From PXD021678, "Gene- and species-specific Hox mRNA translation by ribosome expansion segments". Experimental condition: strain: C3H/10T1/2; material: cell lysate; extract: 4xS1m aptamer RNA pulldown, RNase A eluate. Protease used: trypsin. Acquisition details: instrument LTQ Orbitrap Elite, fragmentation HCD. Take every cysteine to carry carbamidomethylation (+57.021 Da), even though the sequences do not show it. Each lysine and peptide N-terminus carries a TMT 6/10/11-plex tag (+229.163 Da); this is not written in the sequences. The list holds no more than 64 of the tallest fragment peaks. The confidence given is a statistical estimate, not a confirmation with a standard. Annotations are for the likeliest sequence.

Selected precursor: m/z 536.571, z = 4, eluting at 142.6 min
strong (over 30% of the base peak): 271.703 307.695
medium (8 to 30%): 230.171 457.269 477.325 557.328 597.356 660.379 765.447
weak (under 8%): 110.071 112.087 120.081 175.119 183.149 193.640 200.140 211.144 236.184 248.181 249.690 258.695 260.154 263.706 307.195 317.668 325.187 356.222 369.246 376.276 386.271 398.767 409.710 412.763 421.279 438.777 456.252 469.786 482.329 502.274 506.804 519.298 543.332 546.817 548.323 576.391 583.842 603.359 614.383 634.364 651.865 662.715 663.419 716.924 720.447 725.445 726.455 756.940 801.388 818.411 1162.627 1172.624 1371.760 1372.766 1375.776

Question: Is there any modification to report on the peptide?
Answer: No reportable modification.

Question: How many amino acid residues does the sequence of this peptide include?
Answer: Length: 15 residues.

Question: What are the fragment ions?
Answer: 376.276 = y1 +K | 477.325 = y2 +T | 576.391 = y3 +V | 663.419 = y4 +S | 720.447 = y5 +G | 438.777 = y6 2+ +R | 546.817 = y8 2+ +TD | 603.359 = y9 2+ +L | 660.379 = y10 2+ +N | 716.924 = y11 2+ +I | 765.447 = y12 2+ +P | 386.271 = b1 +R | 193.640 = b1 2+ | 614.383 = b3 +LD | 307.695 = b3 2+ | 356.222 = b4 2+ +P | 412.763 = b5 2+ +I | 469.786 = b6 2+ +N | 634.364 = b9 2+ +LTD | 651.865 = y10-NH3 2+ | 756.940 = y12-NH3 2+ | 482.329 = b2-NH3 | 597.356 = b3-NH3 | 183.149 = internal-PI-CO | 211.144 = internal-PI | 325.187 = internal-PIN | 112.087 = immonium R-NH3 | 230.171 = intact tag

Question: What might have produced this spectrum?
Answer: RLDPINLTDRGSVTK, probability 99%

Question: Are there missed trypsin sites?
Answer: 2 found, after R1 and R10.